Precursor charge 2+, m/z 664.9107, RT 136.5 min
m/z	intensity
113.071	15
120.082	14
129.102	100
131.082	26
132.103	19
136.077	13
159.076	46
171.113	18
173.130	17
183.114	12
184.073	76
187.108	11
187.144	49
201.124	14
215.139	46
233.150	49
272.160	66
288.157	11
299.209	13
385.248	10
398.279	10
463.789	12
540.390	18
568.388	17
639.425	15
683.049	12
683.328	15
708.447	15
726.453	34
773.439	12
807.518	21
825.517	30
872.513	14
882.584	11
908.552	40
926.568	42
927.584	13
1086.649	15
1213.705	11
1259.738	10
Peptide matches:
1. KLGVGIASVTLGTL, 99%
Calculated monoisotopic mass: 1327.8075 Da
Error: -0.5 ppm
Matched intensity: 62%
Bonds covered: 9 of 13
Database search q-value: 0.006
From protein: Immunoglobulin G-binding protein A (spa, P38507)
Species: Staphylococcus aureus
Ions assigned: internal AS-CO 131.082, y(1)+ 132.103, internal AS 159.076, internal LG 171.113, internal VT-CO 173.130, internal VT-H2O 183.114, internal SV 187.108, internal VT 201.124, y(2)-H2O+ 215.139, y(2)+ 233.150, y(3)-H2O+ 272.160, internal SVT 288.157, b(3)+ 299.209, y(4)-H2O+ 385.248, b(4)+ 398.279, b(10)++ 463.789, a(6)+ 540.390, b(6)+ 568.388, b(7)+ 639.425, b(8)-H2O+ 708.447, b(8)+ 726.453, b(9)-H2O+ 807.518, b(9)+ 825.517, b(10)-H2O+ 908.552, b(10)+ 926.568

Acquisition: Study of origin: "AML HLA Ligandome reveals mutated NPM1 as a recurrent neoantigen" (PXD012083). Sample from Homo sapiens. The study profiles HLA class I and class II (HLA-DR) ligandomes of primary acute myeloid leukemia tumor samples and two AML cell lines to look for endogenous neoantigens from recurrent shared mutations such as NPM1. Thirteen patient PBMC samples were each measured three times with complementary acquisition methods on an Orbitrap Elite, and the cell lines were measured on a Fusion Lumos. Sample conditions: material: peripheral blood mononuclear cells; clinical group: acute myeloid leukemia; extract: HLA-bound peptides (immunoprecipitation). Protease digestion: not performed. For these spectra the fragmentation method was HCD.